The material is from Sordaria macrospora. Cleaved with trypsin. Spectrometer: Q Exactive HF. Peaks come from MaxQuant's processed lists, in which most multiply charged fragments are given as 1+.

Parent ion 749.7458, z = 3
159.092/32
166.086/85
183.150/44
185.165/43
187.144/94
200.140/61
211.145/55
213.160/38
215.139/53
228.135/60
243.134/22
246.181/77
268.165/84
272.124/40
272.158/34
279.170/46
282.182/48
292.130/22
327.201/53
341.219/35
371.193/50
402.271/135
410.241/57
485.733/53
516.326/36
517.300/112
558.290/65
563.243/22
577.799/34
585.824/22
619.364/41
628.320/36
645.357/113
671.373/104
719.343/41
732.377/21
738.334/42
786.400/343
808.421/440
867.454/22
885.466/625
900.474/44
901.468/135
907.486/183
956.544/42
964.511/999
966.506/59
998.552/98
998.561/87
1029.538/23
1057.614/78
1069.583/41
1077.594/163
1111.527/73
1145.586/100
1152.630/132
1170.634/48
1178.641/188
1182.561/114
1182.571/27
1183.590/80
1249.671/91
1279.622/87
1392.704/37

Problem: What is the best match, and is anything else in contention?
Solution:
#1 TDKNVLDVLATIGVYQDGVVK (99%)

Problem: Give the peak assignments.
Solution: [(185.165, "VL-CO internal"), (187.144, "TI-CO internal"), (213.160, "VL internal"), (215.139, "TI internal"), (246.181, "y2"), (272.124, "DGV internal"), (272.158, "TIG internal"), (292.130, "YQ internal"), (327.201, "NVL internal"), (371.193, "DGVV internal"), (402.271, "y4"), (517.300, "y5"), (558.290, "b5"), (585.824, "b11^2"), (645.357, "y6"), (671.373, "b6"), (786.400, "b7"), (808.421, "y7"), (867.454, "b8-H2O"), (885.466, "b8"), (907.486, "y8"), (964.511, "y9"), (998.552, "b9"), (1069.583, "b10"), (1077.594, "y10"), (1152.630, "b11-H2O"), (1170.634, "b11"), (1178.641, "y11"), (1249.671, "y12")]